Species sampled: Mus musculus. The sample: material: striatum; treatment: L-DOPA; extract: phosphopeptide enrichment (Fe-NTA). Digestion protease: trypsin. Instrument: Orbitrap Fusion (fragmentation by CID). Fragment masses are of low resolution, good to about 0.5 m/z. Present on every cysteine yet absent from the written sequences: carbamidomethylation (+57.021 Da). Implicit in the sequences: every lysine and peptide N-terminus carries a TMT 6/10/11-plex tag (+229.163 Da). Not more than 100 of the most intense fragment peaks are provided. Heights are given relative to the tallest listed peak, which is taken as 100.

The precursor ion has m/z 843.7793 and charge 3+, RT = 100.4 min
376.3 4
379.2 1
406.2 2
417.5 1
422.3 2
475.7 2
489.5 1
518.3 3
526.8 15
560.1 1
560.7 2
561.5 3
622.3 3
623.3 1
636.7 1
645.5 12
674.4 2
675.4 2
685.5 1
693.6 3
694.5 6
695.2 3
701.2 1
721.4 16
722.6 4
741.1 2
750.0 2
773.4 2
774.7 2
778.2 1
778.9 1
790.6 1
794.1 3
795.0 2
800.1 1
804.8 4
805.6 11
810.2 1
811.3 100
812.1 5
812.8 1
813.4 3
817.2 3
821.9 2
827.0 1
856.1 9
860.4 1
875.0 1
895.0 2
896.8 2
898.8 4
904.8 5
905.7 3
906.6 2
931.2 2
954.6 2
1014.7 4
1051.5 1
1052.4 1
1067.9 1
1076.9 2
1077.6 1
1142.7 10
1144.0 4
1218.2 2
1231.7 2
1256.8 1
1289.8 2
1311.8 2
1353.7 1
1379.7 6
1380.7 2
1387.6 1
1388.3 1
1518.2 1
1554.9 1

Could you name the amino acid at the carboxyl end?
Lysine, i.e. K.

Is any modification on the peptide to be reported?
Yes. Present: phosphorylation on S11.

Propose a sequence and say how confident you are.
- TYQVPPVQPAS[Phospho]PGSHNALK, almost certain

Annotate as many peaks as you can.
y1 376.3, y8^2+ 526.8, y9-98^2+ 561.5, b3 622.3, b3 13C 623.3, y11-98^2+ 645.5, y4 674.4, y11^2+ 694.5, b4 721.4, precursor-98^3+ 811.3, y15-98^2+ 856.1, b7 1014.7, b8 1142.7, b11-98 1379.7, b11-98 13C 1380.7

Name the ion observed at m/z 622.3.
Peak m/z 622.3 -> b3: the first 3 residues (TYQ), charge 1+.